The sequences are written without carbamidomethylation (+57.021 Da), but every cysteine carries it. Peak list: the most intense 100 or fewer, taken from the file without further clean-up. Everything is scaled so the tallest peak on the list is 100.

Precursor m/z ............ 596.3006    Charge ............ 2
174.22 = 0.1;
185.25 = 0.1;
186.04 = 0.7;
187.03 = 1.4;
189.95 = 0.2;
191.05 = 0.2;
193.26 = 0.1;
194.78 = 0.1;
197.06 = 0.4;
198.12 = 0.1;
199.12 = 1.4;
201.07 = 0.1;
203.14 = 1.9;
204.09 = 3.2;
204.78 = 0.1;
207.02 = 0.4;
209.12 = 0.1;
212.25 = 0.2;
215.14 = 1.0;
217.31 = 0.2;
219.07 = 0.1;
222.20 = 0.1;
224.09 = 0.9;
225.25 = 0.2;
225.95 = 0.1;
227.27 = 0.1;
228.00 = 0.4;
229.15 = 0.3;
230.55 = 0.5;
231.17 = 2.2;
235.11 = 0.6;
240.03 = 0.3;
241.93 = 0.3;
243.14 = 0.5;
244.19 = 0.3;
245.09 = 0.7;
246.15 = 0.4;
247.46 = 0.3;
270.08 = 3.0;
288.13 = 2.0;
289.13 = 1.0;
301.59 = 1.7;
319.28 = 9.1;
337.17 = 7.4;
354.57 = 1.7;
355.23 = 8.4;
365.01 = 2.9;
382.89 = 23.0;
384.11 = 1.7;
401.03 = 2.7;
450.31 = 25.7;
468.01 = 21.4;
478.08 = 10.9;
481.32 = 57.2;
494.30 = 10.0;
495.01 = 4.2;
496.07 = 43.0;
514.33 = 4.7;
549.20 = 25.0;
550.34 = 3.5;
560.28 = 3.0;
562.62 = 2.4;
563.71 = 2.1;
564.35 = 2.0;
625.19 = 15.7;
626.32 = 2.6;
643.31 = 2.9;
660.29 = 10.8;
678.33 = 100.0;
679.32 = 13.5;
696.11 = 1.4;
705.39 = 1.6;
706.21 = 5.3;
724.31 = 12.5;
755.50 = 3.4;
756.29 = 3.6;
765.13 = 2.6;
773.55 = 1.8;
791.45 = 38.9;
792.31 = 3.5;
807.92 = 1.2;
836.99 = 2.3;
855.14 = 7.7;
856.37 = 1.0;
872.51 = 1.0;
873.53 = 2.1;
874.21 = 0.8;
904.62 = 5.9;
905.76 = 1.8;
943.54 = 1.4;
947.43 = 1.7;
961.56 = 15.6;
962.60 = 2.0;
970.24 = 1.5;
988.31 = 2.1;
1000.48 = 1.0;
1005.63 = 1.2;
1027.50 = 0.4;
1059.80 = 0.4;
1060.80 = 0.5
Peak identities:
y2: 204.09
b3-18: 270.08
y3: 319.28
y4: 450.31
y9-18^2: 494.30
b5: 514.33
y5: 549.20
y5 M+1: 550.34
b6-18: 625.19
b6-18 M+1: 626.32
b6: 643.31
y6-18: 660.29
y6: 678.33
y6 M+1: 679.32
b7-18: 724.31
y7: 791.45
y7 M+1: 792.31
b8: 873.53
y8: 904.62
y8 M+1: 905.76
Proposed peptide: EGTLIEVMN[Deamidated]GK
Est. probability: 0.98
Not ruled out: none
Molecular formula: C50H86N12O19S
Calculated mass: 1190.5853 Da
Error: +1.1 ppm
Explained intensity: 51%
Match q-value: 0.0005
Protein: Cell wall-associated protease (wprA, P54423)
Precursor neutral mass: 1190.587 Da
Order not fixed by the main ion series: E1-T3, G10-K11

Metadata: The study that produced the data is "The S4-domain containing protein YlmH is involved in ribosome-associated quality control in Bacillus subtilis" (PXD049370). The sample was taken from Bacillus subtilis subsp. subtilis str. 168. The study looks for new ribosome rescue factors in Bacillus subtilis and identifies YlmH as a ribosome-associated quality control factor. Proteomics of anti-FLAG pull-downs (YlmH-FLAG, other tagged proteins and an untagged control) confirmed that YlmH co-purifies with 50S ribosomal subunit proteins. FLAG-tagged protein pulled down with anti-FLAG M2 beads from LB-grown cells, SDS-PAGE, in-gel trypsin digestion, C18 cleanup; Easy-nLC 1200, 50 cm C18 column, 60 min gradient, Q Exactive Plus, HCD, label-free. The sample: strain: 168; material: cells; medium: LB; extract: anti-FLAG affinity pull-down, in-gel tryptic digest. Cleavage enzyme: trypsin. The experiment used Q Exactive Plus as its mass spectrometer. Fragment masses are of low resolution, good to about 0.5 m/z.